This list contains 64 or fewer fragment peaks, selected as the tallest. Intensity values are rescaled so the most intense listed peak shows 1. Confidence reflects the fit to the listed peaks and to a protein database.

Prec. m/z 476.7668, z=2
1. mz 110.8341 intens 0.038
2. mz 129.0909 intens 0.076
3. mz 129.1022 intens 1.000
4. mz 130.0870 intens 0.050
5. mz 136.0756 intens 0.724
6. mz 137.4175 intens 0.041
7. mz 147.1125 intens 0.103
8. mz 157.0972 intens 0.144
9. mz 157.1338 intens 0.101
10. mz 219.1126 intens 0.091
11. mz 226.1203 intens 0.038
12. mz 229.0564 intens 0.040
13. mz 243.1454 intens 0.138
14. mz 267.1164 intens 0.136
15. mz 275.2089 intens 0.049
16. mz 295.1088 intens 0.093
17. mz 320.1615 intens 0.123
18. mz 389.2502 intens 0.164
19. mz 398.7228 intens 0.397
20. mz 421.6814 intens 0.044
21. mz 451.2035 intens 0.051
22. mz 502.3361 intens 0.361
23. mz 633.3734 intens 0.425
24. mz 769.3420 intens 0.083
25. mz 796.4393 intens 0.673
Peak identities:
  147.1125 y1 +K
  275.2089 y2 +K
  389.2502 y3 +N
  502.3361 y4 +I
  633.3734 y5 +M
  796.4393 y6 +Y
  398.7228 y6^2
  157.0972 b2 +GV
  320.1615 b3 +Y
  451.2035 b4 +M
  130.0870 y1-17
  129.1022 a2
  243.1454 internal NK
  267.1164 internal YM-28
  295.1088 internal YM
  136.0756 immonium Y
Peptide call: GVYMINKK
How sure: 0.99
Mods: none
Elemental formula: C43H73N11O11S
Theoretical neutral mass: 951.5212 Da
Explained intensity: 89%
Backbone bonds with an ion: 6 of 7
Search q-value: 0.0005
From protein: 4Fe-4S dicluster domain-containing protein (CPZ25_018335, A0A4P9CC56)
Neutral mass: 951.519 Da
Order taken from the database: G1-V2

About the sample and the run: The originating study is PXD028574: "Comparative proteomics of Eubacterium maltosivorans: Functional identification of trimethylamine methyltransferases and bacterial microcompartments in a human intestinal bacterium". Sample organism: Eubacterium maltosivorans. Experimental condition: material: cells; medium: basal medium with 2.5 g/L peptone and 2.5 g/L yeast extract; treatment: carnitine; dose: 20 mM; time: late exponential phase. Proteins were cut into peptides with trypsin. Spectra were acquired by HCD fragmentation; the instrument was Orbitrap Exploris 480.